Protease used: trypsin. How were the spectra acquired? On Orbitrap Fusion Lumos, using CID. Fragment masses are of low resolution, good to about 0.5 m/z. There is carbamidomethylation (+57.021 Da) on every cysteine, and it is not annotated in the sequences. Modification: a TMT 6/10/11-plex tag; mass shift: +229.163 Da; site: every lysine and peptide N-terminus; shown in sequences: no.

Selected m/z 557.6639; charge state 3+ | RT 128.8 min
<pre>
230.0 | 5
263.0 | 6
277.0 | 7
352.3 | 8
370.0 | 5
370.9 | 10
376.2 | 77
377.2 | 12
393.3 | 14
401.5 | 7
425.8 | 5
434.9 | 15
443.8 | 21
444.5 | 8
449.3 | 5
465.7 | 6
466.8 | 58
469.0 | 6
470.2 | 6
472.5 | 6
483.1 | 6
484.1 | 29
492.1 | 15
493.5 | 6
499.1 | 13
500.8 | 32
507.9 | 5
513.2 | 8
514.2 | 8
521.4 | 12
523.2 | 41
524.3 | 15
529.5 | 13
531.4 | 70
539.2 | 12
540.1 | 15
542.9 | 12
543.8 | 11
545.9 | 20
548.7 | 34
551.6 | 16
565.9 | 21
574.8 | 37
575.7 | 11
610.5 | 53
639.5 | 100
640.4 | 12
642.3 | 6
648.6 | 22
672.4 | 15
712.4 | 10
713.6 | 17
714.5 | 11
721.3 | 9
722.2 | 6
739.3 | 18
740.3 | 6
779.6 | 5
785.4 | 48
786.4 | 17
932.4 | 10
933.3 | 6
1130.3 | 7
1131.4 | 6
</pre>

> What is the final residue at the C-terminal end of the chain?
K, that is, lysine.

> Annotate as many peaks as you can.
376.2 y1 +K; 523.2 y2 +F; 739.3 y4 +ES; 443.8 y5²⁺ +F; 672.4 b4; 785.4 b5 +L; 393.3 b5²⁺; 932.4 b6 +F; 466.8 b6²⁺; 531.4 b7²⁺ +E; 574.8 b8²⁺ +S; 648.6 b9²⁺ +F; 721.3 y4-H2O; 434.9 y5-H2O²⁺; 565.9 b8-H2O²⁺; 639.5 b9-H2O²⁺; 551.6 prec-H2O³⁺; 377.2 y1 M+1; 524.3 y2 M+1; 722.2 y4-H2O M+1; 740.3 y4 M+1; 786.4 b5 M+1; 933.3 b6 M+1

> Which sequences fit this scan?
SLIELFESFK (0.99)

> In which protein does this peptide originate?
Clathrin heavy chain 1 (Cltc, Q68FD5), residues 697 to 706; the same sequence is also encoded elsewhere (other genes: 1).